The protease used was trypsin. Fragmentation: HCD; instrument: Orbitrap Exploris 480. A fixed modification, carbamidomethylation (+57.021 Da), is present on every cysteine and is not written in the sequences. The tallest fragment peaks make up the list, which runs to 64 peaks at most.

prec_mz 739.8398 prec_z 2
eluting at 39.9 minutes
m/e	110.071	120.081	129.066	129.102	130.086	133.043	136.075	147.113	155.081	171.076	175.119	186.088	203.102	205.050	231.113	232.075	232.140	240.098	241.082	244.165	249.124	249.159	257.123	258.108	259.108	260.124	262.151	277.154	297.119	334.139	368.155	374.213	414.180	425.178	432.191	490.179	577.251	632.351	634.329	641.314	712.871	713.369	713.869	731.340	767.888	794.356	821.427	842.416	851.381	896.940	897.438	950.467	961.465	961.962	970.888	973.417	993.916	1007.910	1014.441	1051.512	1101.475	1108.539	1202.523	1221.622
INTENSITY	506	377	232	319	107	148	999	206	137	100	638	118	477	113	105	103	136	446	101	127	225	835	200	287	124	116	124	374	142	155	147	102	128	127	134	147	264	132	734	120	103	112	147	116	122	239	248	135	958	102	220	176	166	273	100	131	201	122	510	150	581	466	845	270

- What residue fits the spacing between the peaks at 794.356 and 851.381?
  The difference is 57.025, which corresponds to glycine (G), residue mass 57.021.

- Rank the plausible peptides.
  LYTSYGCPYAQR
Est. probability: 99%

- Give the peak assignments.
  175.119 y1, 374.213 y3, 634.329 y5, 794.356 y6, 851.381 y7, 1014.441 y8, 1101.475 y9, 1202.523 y10, 277.154 b2, 249.159 a2, 133.043 Imm-C(cam), 136.075 Imm-Y